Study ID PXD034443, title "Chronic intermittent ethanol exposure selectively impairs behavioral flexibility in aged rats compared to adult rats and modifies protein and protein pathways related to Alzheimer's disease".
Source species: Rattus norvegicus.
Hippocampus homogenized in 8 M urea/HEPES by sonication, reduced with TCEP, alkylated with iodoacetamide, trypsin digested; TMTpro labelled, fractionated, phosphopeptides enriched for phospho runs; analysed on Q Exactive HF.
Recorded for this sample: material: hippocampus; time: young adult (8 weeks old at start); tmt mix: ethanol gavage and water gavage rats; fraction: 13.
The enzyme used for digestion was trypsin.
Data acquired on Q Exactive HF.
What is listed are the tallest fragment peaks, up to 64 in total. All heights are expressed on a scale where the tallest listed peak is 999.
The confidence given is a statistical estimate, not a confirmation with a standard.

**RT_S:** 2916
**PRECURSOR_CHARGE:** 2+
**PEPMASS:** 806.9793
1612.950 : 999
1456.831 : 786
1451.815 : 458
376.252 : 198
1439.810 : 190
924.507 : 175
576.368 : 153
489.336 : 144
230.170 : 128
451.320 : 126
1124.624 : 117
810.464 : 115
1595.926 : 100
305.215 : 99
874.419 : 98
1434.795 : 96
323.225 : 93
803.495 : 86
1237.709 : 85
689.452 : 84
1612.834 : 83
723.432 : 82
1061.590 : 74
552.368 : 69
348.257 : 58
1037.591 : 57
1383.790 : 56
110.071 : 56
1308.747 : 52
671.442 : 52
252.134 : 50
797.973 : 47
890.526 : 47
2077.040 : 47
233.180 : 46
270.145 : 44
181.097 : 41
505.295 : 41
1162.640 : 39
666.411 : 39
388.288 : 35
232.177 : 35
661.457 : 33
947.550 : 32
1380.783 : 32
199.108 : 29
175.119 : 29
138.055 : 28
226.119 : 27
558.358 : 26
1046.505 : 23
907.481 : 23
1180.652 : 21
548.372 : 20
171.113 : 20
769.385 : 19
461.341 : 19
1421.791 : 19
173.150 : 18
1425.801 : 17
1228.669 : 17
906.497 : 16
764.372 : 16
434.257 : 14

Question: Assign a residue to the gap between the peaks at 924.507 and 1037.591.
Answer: Gap: 113.084 | Match: leucine or isoleucine (L/I) | Residue mass: 113.084

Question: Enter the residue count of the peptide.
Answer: A total of 10 residues.

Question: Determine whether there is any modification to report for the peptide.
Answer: Yes, list a TMTpro tag on the N-terminus and a TMTpro tag on K10.

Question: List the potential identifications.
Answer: [TMTpro]-ALSINSGNTK[TMTpro]
P(correct): 99%
Other contenders: none close

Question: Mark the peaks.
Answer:
305.22 cleaved tag
348.26 a1
376.25 b1
451.32 y1
461.34 a2
489.34 b2
548.37 a3
552.37 y2
558.36 b3-H2O
576.37 b3
661.46 a4
666.41 y3
671.44 b4-H2O
689.45 b4
723.43 y4
797.97 precursor-H2O^2
803.50 b5
810.46 y5
890.53 b6
906.50 y6-H2O
907.48 y6-NH3
924.51 y6
947.55 b7
1037.59 y7
1061.59 b8
1124.62 y8
1162.64 b9
1237.71 y9
1612.95 precursor

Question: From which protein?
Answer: Electroneutral sodium bicarbonate exchanger 1 (Slc4a8, Q6RVG2), residues 1077 to 1086.

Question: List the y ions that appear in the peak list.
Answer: y1, y2, y3, y4, y5, y6, y7, y8 and y9.